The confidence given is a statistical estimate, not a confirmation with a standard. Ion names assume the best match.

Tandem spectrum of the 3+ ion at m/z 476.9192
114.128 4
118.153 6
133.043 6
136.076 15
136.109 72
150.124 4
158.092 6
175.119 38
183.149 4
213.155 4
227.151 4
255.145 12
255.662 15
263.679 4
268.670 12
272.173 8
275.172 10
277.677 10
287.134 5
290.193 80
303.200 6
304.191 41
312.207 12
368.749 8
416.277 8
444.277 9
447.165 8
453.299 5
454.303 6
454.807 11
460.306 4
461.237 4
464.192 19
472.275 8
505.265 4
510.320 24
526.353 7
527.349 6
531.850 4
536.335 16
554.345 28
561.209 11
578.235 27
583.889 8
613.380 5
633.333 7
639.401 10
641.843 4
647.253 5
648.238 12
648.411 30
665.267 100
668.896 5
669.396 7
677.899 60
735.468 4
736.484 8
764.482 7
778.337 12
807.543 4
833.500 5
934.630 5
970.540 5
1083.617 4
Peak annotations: 665.27 [y(5)]; 136.11 [a(1)]; 175.12 [y(1)]; 554.35 [b(4)]; 578.24 [y(4)]; 464.19 [y(3)]; 536.34 [b(4)-H2O]; 648.24 [y(5)-NH3]; 268.67 [b(4)-H2O(2+)]; 561.21 [y(4)-NH3]; 277.68 [b(4)(2+)]; 447.17 [y(3)-NH3]; 736.48 [a(6)]; 526.35 [a(4)]; 764.48 [b(6)]; 158.09 [y(1)-NH3]; 133.04 [immonium C(cam)]; 453.30 [b(3)]; 647.25 [y(5)-H2O]; 287.13 [y(2)-NH3]; 833.50 [b(7)-H2O]; 227.15 [b(3)(2+)]
Assignment: (me2+4)-MK(me2+4)ETPLSNC(cam)ER (prob. 0.90)
Modified residues: a deuterated dimethyl label on the N-terminus, a deuterated dimethyl label on K2 and carbamidomethylation on C9
Chemical formula: C58H93[2H]8N17O20S2
Intensity explained: 45%
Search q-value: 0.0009
Protein match: Exosome complex component RRP45 (Exosc9, Q9JHI7)
Protein's organism: Mus musculus
Neutral mass: 1427.736 Da
Order not fixed by the main ion series: M1-E3, P5-L6, C9-E10

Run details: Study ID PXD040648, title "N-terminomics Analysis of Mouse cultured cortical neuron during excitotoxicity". Taxonomy: Mus musculus. Conditions of this sample: strain: C57BL/6; material: primary cortical neurons (embryonic, 7 days in vitro); medium: neurobasal medium with B27; extract: N-terminal peptide enrichment (TAILS); fraction: fraction 2. The protease here was trypsin. Instrument: LTQ Orbitrap, HCD.